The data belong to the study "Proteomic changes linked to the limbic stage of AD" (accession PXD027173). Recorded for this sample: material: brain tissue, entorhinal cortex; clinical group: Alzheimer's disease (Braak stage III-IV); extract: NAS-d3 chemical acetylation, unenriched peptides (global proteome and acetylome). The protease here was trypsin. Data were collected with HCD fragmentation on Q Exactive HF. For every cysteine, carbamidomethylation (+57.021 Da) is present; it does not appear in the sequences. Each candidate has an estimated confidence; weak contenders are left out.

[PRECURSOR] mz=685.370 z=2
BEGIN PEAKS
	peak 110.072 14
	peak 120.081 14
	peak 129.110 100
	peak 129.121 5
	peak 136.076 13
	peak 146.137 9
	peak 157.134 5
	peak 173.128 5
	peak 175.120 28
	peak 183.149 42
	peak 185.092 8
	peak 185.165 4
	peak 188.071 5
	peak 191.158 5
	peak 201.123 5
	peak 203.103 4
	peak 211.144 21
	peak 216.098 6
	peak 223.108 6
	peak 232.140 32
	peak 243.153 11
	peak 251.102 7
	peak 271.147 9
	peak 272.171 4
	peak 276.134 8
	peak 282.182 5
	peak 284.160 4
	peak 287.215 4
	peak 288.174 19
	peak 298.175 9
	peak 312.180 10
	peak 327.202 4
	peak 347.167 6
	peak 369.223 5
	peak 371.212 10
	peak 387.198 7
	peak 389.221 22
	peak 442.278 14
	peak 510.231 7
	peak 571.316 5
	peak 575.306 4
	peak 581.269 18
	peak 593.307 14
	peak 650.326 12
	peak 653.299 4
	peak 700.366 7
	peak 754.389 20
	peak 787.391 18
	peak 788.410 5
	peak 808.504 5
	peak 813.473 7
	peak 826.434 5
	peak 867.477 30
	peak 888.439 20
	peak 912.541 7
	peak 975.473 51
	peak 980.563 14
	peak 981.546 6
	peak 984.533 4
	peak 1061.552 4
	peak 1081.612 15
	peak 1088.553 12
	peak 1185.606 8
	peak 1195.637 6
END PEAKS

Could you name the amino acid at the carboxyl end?
The residue is arginine (R).

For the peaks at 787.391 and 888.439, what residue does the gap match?
The distance between the peaks is 101.048, which fits the residue mass of threonine (T), 101.048.

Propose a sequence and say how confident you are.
{"LAPLSTSEEPLGR": "99%"}

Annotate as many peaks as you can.
- y1, 175.120
- y2, 232.140
- y4, 442.278
- y5, 571.316
- y6, 700.366
- y7, 787.391
- y8, 888.439
- y9, 975.473
- y10, 1088.553
- y11, 1185.606
- y11^2, 593.307
- b3, 282.182
- b12, 1195.637
- a2, 157.134
- internal PLS, 298.175

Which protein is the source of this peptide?
Arf-GAP with GTPase, ANK repeat and PH domain-containing protein 2 (AGAP2, Q99490), residues 1044 to 1056.